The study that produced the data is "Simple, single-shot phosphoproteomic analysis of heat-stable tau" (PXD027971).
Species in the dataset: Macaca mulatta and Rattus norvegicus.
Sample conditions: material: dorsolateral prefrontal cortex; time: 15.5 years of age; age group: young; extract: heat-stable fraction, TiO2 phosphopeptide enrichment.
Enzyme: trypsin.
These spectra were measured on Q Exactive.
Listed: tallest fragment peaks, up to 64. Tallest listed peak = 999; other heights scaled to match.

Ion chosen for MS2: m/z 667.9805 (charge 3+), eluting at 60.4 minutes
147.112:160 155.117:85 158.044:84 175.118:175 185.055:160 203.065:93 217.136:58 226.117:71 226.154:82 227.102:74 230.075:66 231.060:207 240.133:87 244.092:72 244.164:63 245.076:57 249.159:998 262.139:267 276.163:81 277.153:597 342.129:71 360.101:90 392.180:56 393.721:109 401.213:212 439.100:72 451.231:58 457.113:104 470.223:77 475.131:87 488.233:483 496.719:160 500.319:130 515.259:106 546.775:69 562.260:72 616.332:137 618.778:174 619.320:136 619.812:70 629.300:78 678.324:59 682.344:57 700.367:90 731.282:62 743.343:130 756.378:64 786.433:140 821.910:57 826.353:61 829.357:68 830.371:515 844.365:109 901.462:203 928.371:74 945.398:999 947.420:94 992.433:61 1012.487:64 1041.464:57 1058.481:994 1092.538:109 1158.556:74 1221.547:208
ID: N[+0.9840]DEDQKIEQDGIKPEDK 0.98
Formula: C82H132N22O36 | Monoisotopic mass: 2000.9175 Da | Explained intensity: 28% | Bond coverage: 13 of 16 | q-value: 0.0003 | Precursor neutral mass: 2000.920 Da
Explained peaks: y1 = 147.11 | y2 = 262.14 | y4 = 488.23 | y5 = 616.33 | y7 = 786.43 | y7²⁺ = 393.72 | y8 = 901.46 | y8²⁺ = 451.23 | y9²⁺ = 515.26 | y10 = 1158.56 | y12²⁺ = 700.37 | y14²⁺ = 821.91 | b2 = 231.06 | b3 = 360.10 | b4 = 475.13 | b6 = 731.28 | b7 = 844.37 | y4-H2O = 470.22 | y9-NH3 = 1012.49 | b4-H2O = 457.11 | b7-H2O = 826.35 | a2 = 203.07 | PED internal = 342.13